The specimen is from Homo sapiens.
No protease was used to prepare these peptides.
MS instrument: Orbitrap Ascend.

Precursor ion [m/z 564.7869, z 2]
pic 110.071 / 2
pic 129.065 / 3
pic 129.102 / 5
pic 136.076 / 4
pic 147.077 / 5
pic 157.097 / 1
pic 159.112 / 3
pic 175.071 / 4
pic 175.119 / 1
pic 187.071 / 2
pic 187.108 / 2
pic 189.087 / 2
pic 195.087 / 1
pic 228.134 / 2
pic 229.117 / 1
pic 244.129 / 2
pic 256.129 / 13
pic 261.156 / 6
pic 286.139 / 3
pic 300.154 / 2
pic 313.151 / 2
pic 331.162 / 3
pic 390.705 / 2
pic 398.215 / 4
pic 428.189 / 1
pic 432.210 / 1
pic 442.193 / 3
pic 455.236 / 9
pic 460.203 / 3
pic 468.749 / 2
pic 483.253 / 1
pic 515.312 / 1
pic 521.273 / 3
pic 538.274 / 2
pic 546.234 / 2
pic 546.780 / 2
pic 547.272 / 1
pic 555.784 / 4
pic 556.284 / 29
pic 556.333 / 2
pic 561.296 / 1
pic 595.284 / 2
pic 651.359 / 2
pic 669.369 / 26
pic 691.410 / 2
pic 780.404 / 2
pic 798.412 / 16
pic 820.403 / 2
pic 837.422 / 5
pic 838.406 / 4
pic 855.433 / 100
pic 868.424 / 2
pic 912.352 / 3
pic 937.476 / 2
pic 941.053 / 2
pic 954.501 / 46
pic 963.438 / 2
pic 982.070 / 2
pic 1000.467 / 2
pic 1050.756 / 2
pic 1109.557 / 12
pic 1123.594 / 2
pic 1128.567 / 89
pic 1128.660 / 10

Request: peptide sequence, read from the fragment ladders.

Neutral mass 1127.559 Da (precursor m/z 564.7869, 2+).

The y series goes from the C-terminus, and its starting value is water plus a proton (19.018):
y2 261.156: +242.138 = a gap consistent with E + L/I, or K + N
y3 398.215: +137.059 = H
y4 455.236: +57.021 = G
y5 556.284: +101.048 = T
y6 669.369: +113.085 = L/I
y7 798.412: +129.043 = E
y8 855.433: +57.021 = G
y9 954.501: +99.068 = V
Step from the last y ion to MH+: 174.07 = a gap consistent with A + C, or S + S

The b-ion series, read from the N-terminus, with a start of 1.007 (one proton):
b2 175.071: +174.064 = a gap consistent with A + C, or S + S
b 331.162: +156.091 = a gap consistent with R, or G + V
b 460.203: +129.041 = E
b 868.424: +408.221 = an open gap
Between the last b ion and the whole peptide (MH+ - H2O): 242.13 = a gap consistent with E + L/I, or K + N

The steps fix [gap 174.064]VGELTGH[gap 242.138], where a mass stands for residues that they leave open. Mass does not tell L from I, so L stands for either.

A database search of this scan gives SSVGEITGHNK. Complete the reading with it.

The gap of 174.064 is SS, calculated 174.064.
The gap of 242.138 is NK, calculated 242.138.
Its calculated mass is 1127.557 Da, and the precursor gives 1127.559.

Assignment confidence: 99%
Peak labels: 855.43 (y8); 1128.57 (p); 954.50 (y9); 556.28 (y5); 669.37 (y6); 798.41 (y7); 256.13 (b3-H2O); 455.24 (y4); 261.16 (y2); 129.10 (y1-H2O); 837.42 (y8-H2O); 147.08 (a2); 398.22 (y3); 175.07 (b2); 838.41 (y8-NH3); 555.78 (p-H2O++); 460.20 (b5); 286.14 (internal VGE); 442.19 (b5-H2O); 331.16 (b4); 159.11 (internal SV-CO); 521.27 (y10++); 468.75 (y9-H2O++); 187.07 (internal GE); 390.71 (y7-H2O++); 110.07 (imm H); 313.15 (b4-H2O); 868.42 (b9); 538.27 (y5-H2O); 937.48 (y9-NH3); 244.13 (y2-NH3); 651.36 (y6-H2O); 187.11 (internal SV); 300.15 (internal GEI); 780.40 (y7-H2O); 157.10 (internal VG); 195.09 (internal GH); 432.21 (a5)